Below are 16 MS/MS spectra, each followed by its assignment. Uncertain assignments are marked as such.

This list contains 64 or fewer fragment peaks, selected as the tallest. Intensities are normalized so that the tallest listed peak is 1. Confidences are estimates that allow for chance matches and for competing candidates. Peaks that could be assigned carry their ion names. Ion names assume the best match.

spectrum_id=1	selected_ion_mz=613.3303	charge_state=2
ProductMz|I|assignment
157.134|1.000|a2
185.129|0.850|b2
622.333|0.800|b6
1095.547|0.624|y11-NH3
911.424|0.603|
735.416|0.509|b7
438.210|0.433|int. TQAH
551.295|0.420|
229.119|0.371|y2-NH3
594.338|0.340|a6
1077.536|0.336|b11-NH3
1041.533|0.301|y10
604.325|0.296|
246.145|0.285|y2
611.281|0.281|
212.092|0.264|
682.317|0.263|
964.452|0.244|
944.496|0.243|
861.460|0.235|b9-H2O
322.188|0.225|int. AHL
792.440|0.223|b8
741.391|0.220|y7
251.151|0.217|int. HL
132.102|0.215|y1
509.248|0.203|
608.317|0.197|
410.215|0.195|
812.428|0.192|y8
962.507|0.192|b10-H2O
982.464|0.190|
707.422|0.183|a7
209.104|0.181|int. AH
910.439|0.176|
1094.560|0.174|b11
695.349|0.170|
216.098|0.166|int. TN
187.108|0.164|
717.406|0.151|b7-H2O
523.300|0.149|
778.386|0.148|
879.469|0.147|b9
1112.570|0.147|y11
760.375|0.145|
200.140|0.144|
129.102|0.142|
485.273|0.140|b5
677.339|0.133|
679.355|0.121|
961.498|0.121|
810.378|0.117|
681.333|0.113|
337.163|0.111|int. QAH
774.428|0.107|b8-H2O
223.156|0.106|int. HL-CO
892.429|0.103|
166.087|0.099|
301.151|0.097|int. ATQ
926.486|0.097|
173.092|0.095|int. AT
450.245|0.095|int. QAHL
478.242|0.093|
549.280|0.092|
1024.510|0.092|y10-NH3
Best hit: LATQAHLGSTNL
Probability: 99%
Modifications: none; Molecular formula: C52H88N16O18; Monoisotopic mass: 1224.6463 Da; Taxon: Caenorhabditis elegans; Neutral mass: 1224.646 Da; Stretches of unproven order: T3-Q4

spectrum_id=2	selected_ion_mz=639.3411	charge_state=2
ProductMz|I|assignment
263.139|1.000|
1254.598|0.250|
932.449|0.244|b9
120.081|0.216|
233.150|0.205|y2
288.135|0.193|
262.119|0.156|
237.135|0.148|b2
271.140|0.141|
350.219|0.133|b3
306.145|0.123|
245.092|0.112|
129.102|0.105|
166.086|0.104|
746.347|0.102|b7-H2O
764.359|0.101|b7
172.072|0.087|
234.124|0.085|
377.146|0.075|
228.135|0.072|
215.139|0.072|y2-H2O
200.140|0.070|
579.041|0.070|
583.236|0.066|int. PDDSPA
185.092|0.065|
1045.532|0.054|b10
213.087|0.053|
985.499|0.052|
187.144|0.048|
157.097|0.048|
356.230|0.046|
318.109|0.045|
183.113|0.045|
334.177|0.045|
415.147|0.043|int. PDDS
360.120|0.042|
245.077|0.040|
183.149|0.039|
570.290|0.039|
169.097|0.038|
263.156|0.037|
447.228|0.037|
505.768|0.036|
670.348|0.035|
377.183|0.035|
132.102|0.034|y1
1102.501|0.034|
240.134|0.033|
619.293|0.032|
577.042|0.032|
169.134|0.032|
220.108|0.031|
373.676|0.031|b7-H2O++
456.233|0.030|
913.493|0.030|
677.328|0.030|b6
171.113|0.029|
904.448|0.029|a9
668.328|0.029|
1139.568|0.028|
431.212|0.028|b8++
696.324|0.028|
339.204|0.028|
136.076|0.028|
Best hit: VHLPDDSPAITL
Probability: 99%
Modifications: none; Molecular formula: C57H92N14O19; Monoisotopic mass: 1276.6663 Da; Taxon: Caenorhabditis elegans; Neutral mass: 1276.668 Da; Stretches of unproven order: V1-H2, P4-D6

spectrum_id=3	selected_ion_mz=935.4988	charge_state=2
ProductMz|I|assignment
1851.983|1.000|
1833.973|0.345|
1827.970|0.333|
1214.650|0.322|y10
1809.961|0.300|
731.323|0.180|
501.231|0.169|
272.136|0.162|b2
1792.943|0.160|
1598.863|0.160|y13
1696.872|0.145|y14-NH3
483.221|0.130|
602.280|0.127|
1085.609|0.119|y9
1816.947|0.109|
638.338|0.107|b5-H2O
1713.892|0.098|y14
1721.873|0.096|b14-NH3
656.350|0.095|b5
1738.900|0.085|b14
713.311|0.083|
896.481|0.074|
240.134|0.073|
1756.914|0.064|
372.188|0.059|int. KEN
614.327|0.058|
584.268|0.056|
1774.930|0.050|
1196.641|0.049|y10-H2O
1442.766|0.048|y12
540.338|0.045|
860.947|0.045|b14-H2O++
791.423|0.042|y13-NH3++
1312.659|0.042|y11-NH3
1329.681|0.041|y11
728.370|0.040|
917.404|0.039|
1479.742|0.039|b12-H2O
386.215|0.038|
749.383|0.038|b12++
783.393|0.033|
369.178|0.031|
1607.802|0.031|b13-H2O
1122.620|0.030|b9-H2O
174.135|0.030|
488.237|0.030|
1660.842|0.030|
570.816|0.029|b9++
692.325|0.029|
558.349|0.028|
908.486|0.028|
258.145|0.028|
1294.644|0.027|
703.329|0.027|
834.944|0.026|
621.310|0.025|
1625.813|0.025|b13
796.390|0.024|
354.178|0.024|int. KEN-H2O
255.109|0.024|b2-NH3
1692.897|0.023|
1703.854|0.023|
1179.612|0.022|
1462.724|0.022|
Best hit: RDRIDEARKENNQLL
Probability: 99%
Modifications: none; Molecular formula: C76H132N28O27; Monoisotopic mass: 1868.9817 Da; Taxon: Caenorhabditis elegans; Neutral mass: 1868.983 Da; Stretches of unproven order: A7-K9, E10-N12

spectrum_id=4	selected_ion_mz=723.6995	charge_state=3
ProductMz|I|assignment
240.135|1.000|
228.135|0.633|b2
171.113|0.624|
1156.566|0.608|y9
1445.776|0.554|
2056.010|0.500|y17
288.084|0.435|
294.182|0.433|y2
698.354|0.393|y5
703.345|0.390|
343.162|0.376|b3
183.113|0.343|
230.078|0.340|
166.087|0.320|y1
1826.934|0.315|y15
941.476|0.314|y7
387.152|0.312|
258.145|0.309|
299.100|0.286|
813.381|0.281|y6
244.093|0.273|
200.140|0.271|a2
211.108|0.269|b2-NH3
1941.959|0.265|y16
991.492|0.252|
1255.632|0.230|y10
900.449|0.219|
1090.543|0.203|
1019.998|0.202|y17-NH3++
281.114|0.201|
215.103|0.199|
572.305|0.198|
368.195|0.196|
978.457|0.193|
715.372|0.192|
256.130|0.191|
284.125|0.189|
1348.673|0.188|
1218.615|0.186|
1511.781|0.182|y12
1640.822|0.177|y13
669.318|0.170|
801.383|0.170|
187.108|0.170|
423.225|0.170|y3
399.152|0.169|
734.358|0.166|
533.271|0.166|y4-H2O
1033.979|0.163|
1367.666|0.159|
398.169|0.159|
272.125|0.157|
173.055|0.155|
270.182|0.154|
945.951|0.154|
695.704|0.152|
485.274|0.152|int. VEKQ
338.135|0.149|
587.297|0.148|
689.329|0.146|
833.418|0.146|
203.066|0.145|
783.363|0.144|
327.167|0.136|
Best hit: INDSVEKQVSQKDFQEKF
Probability: 99%
Modifications: none; Molecular formula: C95H149N25O33; Monoisotopic mass: 2168.0750 Da; Taxon: Caenorhabditis elegans; Neutral mass: 2168.077 Da; Stretches of unproven order: S4-V5, K7-Q8, S10-Q11, F14-Q15

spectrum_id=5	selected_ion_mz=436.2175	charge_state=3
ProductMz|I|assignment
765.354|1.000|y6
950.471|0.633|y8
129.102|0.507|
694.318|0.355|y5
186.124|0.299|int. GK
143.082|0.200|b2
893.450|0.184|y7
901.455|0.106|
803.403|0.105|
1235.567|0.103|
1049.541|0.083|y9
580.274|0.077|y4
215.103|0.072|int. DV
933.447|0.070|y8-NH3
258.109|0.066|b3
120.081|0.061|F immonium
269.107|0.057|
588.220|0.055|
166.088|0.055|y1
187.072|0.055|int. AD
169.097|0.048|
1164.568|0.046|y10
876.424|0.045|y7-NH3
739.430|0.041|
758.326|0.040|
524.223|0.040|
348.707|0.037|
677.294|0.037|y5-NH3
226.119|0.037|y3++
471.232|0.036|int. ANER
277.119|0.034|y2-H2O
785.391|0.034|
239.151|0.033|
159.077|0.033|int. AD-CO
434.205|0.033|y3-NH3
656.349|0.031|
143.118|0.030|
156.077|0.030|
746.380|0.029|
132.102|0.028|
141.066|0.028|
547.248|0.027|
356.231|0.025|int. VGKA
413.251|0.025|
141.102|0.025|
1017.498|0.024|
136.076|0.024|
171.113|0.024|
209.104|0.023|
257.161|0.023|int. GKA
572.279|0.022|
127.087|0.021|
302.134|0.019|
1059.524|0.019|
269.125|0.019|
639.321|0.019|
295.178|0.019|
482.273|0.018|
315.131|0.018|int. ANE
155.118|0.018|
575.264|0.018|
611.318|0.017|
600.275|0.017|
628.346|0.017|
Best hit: AADVGKANEREF
Probability: 99%
Modifications: none; Molecular formula: C55H87N17O20; Monoisotopic mass: 1305.6313 Da; Neutral mass: 1305.631 Da; Stretches of unproven order: R10-E11

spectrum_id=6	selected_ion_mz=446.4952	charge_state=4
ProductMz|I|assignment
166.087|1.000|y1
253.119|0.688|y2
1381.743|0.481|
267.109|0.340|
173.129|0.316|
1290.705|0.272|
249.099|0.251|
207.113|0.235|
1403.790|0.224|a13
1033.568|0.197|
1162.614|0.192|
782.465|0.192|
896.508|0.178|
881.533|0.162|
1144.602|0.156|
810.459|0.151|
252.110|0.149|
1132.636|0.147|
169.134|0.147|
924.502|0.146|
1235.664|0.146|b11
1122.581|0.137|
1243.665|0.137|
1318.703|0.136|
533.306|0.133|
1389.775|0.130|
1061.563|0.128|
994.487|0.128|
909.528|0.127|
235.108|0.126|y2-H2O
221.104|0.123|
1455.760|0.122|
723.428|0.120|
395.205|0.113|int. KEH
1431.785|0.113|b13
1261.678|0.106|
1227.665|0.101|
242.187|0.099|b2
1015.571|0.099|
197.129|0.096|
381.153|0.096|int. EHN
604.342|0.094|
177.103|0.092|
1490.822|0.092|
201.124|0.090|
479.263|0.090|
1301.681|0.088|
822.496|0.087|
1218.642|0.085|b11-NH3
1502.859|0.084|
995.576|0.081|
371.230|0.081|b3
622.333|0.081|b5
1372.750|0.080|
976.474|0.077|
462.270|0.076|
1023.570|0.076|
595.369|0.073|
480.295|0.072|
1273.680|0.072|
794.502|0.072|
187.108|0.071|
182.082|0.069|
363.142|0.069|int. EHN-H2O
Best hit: LKEHNSGANRKPVVSF
Probability: 90%
Modifications: none; Molecular formula: C78H127N25O23; Monoisotopic mass: 1781.9537 Da; Taxon: Caenorhabditis elegans; Neutral mass: 1781.952 Da; Stretches of unproven order: L1-K2, H4-N5, S6-K11, P12-V13

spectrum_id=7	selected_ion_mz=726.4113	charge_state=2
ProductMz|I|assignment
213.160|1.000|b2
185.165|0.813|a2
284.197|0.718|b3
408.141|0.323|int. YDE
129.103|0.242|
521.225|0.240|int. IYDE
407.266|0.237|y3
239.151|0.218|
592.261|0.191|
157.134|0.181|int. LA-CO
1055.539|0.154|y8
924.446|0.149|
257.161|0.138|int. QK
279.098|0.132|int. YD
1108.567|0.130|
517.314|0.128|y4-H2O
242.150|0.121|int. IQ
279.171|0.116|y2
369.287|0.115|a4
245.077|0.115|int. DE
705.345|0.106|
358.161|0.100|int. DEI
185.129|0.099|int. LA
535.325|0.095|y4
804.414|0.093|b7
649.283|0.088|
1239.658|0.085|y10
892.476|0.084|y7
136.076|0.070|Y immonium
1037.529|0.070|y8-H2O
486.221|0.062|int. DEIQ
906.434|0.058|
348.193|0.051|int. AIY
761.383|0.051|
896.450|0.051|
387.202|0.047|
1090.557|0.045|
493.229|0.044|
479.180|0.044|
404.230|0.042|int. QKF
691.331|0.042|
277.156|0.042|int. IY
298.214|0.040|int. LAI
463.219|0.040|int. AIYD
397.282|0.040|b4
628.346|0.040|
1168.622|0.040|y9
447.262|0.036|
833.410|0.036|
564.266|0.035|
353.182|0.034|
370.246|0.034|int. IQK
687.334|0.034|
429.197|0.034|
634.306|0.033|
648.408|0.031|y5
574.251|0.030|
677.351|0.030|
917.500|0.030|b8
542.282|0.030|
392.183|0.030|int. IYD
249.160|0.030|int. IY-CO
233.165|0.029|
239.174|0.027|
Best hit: VLAIYDEIQKFI
Probability: 50%
Other candidates: VLAIYDEIQKFL [50%]
I/L variants: identical fragment masses.
Neutral mass: 1450.808 Da

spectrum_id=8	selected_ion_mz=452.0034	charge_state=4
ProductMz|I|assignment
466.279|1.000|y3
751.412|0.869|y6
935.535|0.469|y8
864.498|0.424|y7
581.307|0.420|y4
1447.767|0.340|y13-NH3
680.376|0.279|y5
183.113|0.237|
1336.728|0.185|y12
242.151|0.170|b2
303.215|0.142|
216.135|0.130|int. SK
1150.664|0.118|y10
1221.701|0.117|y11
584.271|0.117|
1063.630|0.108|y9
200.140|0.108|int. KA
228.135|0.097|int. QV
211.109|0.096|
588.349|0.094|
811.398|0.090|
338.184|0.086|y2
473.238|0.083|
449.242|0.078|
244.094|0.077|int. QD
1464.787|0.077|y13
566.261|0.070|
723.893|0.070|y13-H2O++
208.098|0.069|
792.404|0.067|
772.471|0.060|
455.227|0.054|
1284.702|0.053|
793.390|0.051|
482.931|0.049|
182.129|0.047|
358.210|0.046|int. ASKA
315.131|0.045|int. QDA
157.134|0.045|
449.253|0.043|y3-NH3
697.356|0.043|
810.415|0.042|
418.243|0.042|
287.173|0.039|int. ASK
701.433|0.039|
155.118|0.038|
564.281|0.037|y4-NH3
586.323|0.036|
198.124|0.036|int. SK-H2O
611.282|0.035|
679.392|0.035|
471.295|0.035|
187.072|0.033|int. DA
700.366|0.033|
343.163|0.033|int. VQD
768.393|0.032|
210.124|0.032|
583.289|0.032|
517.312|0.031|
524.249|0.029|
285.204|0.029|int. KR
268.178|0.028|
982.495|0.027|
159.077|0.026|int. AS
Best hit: LQVQDASKAIAVDKRY
Probability: 99%
Modifications: none; Molecular formula: C79H133N23O25; Monoisotopic mass: 1803.9843 Da; Neutral mass: 1803.984 Da; Stretches of unproven order: L1-Q2, R15-Y16

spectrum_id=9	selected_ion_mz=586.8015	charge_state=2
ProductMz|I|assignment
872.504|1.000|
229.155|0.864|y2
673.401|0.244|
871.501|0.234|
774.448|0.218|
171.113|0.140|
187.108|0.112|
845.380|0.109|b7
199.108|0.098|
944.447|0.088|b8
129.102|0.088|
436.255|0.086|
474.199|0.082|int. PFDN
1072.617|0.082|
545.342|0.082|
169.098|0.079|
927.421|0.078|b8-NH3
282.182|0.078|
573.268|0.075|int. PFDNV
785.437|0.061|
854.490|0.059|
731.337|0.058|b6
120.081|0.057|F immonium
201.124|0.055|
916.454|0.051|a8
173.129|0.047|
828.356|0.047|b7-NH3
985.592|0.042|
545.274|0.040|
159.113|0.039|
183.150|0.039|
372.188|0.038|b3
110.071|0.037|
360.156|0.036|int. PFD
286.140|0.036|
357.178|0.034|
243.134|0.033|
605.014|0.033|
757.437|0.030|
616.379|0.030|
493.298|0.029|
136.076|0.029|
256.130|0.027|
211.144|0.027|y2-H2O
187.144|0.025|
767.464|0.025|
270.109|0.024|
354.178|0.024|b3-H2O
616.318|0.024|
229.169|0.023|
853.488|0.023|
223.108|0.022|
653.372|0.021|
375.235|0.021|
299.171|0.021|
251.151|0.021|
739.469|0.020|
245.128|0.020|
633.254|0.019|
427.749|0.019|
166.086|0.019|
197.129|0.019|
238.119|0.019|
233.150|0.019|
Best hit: KNEPFDNVPL
Probability: 99%
Modifications: none; Molecular formula: C53H81N13O17; Monoisotopic mass: 1171.5873 Da; Taxon: Caenorhabditis elegans; Neutral mass: 1171.588 Da; Stretches of unproven order: K1-E3, P4-D6, P9-L10

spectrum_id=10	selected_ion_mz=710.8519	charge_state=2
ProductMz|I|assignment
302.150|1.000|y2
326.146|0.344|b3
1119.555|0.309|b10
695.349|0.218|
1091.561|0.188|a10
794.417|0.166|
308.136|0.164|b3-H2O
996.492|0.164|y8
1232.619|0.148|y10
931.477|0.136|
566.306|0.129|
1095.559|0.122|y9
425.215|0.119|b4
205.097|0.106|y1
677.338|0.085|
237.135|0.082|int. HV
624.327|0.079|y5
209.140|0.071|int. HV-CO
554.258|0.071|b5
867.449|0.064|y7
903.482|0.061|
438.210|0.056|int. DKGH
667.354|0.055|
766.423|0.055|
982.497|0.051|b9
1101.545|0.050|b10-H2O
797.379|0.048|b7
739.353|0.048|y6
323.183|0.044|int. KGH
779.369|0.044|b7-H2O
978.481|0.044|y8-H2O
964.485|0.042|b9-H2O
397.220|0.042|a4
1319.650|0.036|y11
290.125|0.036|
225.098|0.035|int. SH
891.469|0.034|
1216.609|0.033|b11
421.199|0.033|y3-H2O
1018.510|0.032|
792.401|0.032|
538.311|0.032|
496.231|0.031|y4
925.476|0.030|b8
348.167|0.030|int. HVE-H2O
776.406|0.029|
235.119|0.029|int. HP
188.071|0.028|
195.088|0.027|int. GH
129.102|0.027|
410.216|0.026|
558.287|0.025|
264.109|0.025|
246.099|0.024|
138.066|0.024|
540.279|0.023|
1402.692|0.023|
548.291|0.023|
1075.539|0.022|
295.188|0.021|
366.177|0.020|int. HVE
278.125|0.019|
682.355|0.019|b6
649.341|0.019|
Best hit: TSHVEKDKGHPW
Probability: 99%
Modifications: none; Molecular formula: C63H93N19O19; Monoisotopic mass: 1419.6895 Da; Taxon: Caenorhabditis elegans; Neutral mass: 1419.689 Da; Stretches of unproven order: none

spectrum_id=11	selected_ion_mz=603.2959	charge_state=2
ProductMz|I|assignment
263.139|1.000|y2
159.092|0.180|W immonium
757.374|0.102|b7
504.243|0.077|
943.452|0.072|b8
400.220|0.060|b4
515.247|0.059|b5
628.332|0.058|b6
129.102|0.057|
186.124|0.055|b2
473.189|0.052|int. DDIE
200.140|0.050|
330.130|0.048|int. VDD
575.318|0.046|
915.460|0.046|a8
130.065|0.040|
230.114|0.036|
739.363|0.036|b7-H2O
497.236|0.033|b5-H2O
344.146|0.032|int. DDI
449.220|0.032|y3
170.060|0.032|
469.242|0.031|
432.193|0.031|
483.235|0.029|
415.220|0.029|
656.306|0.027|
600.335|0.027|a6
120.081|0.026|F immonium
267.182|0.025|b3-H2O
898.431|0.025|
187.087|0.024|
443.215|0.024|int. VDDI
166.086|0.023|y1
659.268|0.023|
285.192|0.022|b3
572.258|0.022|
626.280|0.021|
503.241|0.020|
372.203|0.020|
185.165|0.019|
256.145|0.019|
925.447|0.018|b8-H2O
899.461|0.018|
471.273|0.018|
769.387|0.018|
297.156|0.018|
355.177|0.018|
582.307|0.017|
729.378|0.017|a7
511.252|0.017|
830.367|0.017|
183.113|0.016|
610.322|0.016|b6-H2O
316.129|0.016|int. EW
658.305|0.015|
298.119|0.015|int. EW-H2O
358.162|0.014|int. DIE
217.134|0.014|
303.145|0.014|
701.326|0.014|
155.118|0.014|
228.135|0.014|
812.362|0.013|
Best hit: GKVDDIEWPF
Probability: 99%
Modifications: none; Molecular formula: C57H80N12O17; Monoisotopic mass: 1204.5764 Da; Taxon: Caenorhabditis elegans; Neutral mass: 1204.577 Da; Stretches of unproven order: G1-K2

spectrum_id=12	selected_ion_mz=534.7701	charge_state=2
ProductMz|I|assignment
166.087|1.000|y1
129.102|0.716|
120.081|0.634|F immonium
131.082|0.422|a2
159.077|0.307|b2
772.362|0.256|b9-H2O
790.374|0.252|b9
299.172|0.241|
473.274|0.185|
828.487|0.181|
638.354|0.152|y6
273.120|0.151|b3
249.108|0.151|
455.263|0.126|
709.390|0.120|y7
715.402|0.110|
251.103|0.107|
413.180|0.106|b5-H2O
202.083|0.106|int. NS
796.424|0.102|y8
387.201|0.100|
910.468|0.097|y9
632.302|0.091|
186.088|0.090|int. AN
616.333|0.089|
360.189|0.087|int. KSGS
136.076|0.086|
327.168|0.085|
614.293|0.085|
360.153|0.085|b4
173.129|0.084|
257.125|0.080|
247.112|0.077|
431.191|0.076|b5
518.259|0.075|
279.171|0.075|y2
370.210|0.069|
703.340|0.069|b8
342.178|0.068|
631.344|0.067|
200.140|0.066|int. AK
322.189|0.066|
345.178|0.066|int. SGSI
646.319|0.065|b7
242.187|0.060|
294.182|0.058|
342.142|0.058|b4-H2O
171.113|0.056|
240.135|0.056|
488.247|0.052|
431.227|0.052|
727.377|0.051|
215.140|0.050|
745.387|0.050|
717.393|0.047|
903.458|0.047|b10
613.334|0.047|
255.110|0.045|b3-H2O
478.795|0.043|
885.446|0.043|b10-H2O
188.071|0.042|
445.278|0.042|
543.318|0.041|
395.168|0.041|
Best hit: SANSAKSGSIF
Probability: 99%
Modifications: none; Molecular formula: C45H73N13O17; Monoisotopic mass: 1067.5247 Da; Taxon: Caenorhabditis elegans; Neutral mass: 1067.526 Da; Stretches of unproven order: S1-A2, K6-S7

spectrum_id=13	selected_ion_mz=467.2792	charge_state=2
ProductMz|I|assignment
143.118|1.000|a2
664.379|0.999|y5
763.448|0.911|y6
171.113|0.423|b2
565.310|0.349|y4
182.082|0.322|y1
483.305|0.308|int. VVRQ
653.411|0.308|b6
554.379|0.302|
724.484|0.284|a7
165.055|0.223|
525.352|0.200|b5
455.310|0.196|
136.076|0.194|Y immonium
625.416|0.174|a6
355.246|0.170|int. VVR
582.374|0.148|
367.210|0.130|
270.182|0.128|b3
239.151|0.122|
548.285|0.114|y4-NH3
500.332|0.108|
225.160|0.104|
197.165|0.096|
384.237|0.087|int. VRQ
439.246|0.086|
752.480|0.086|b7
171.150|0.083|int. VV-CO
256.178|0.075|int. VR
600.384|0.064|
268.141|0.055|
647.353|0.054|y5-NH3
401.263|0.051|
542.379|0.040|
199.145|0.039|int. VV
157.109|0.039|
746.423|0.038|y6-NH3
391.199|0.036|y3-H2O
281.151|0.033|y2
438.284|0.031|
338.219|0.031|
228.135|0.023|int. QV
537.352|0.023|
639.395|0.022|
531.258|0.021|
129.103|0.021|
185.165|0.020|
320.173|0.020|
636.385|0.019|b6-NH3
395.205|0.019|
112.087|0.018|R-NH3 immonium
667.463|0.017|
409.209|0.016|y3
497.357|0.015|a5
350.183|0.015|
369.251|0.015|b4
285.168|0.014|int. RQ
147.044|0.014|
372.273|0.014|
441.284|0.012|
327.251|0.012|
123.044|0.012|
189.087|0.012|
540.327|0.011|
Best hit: GLVVRQVY
Probability: 99%
Modifications: none; Molecular formula: C43H72N12O11; Monoisotopic mass: 932.5444 Da; Taxon: Caenorhabditis elegans; Neutral mass: 932.544 Da; Stretches of unproven order: G1-L2

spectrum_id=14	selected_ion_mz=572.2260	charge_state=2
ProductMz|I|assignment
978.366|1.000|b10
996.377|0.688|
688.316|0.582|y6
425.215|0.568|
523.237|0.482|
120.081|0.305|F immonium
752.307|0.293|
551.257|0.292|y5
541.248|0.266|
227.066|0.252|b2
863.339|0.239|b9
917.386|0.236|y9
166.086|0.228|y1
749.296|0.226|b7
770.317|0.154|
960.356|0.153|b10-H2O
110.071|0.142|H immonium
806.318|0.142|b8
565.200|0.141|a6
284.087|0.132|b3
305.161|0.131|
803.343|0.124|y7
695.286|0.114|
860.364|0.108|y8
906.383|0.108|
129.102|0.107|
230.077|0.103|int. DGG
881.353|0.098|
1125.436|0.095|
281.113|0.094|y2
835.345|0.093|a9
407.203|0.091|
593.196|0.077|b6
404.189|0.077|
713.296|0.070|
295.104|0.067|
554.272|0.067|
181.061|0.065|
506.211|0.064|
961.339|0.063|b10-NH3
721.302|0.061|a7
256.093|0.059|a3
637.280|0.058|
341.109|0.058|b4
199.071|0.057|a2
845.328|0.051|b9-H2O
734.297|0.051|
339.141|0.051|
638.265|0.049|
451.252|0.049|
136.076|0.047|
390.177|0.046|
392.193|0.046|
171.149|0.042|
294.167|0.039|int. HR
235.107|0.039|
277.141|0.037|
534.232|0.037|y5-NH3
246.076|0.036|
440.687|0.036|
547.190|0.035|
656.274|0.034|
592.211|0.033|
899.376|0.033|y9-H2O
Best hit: (-17.03)-QDGGDHRGGDF
Probability: 99%
Modifications: cyclisation to pyroglutamate on the N-terminus; Molecular formula: C46H62N16O19; Monoisotopic mass: 1142.4377 Da; Taxon: Caenorhabditis elegans; Neutral mass: 1142.437 Da; Stretches of unproven order: Q1-D2

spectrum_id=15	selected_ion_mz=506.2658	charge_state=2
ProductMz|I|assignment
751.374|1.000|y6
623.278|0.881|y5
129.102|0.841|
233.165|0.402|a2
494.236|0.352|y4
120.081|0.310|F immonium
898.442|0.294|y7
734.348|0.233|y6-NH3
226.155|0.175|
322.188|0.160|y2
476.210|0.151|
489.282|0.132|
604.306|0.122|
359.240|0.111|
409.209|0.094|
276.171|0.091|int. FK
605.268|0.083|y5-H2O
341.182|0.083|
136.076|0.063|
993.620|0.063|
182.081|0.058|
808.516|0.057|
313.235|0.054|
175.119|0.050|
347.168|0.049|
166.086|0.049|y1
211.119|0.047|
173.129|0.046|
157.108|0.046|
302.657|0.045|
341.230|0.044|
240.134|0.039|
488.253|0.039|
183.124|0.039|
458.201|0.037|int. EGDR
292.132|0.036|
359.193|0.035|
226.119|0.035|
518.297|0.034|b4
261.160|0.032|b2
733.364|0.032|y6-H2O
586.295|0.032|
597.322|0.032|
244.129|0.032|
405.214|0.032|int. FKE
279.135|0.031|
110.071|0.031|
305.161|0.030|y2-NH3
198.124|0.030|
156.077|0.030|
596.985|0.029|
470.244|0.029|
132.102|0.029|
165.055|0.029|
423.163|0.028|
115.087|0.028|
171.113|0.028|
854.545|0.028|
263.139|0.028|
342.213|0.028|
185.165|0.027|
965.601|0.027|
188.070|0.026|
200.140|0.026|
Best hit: LFKEGDRF
Probability: 99%
Modifications: none; Molecular formula: C47H70N12O13; Monoisotopic mass: 1010.5185 Da; Neutral mass: 1010.517 Da; Stretches of unproven order: G5-D6

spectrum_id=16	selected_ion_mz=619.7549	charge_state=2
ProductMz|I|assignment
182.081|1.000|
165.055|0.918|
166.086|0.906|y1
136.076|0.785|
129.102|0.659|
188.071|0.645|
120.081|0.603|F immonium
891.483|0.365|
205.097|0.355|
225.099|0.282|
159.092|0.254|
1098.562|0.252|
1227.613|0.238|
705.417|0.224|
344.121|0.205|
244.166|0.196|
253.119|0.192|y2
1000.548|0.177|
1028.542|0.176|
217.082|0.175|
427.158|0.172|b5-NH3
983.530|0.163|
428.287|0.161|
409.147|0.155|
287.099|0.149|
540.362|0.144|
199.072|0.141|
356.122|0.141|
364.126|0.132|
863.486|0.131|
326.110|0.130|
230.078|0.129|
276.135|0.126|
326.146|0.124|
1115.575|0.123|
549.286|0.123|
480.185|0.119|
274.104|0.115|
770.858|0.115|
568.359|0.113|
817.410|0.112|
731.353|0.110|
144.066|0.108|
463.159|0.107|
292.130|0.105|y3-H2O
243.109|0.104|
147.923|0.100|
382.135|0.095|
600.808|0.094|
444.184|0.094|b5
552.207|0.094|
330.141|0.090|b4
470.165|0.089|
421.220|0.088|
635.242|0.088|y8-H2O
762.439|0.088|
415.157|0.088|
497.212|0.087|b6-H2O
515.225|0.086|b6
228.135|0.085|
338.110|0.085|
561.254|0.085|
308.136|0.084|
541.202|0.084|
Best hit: ASNGNAAGGGGDGSF
Probability: 90%
Modifications: none; Molecular formula: C48H71N17O22; Monoisotopic mass: 1237.4960 Da; Taxon: Caenorhabditis elegans; Neutral mass: 1237.495 Da; Stretches of unproven order: A1-G4, A7-G13

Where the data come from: Species sampled: Caenorhabditis elegans. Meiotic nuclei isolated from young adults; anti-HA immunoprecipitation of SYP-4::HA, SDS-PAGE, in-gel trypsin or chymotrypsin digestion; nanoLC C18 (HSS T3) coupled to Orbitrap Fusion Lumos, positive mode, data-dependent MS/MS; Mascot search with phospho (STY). Proteolytic enzyme: chymotrypsin.